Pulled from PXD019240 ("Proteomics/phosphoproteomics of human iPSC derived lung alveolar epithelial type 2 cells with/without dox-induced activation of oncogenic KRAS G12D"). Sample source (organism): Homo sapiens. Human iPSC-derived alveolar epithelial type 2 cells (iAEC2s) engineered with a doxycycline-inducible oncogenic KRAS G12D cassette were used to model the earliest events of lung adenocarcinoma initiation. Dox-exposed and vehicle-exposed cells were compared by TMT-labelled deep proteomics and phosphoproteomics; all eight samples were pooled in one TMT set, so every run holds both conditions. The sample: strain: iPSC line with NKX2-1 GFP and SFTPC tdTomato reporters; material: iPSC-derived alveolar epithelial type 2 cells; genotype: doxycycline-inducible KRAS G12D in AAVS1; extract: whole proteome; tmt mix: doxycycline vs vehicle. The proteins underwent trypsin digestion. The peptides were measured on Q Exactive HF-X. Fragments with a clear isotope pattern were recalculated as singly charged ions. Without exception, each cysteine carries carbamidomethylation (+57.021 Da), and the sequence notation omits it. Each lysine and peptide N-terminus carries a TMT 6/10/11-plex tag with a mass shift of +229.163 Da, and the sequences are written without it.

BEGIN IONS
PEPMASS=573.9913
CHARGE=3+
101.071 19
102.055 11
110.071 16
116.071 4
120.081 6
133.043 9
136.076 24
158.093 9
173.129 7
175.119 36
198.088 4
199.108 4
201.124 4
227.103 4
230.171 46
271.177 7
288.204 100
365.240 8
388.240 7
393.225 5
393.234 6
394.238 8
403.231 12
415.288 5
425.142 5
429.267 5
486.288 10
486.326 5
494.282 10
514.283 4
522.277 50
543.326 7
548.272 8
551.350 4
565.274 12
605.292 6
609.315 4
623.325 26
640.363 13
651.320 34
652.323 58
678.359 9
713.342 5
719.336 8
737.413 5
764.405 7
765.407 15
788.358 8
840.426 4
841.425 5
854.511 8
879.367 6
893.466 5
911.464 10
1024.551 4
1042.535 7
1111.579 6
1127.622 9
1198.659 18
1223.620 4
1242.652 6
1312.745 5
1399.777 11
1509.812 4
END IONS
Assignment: AQGPGPEPTLGPLTR
Match probability: 85%
Could also be: something unlisted, 15%
Modified residues: only the fixed ones | Formula: C73[13C]4H127N20[15N]O23 | Bond coverage: 7 of 14 | Organism: Homo sapiens | Observed mass: 1718.952 Da
Marked peaks:
230.171	whole tag
175.119	y1+
101.071	Imm-Q
640.363	b5+
102.055	Imm-E
486.288	b3+
158.093	y1-NH3+
854.511	y8+
543.326	y5+
429.267	b2+
737.413	b6+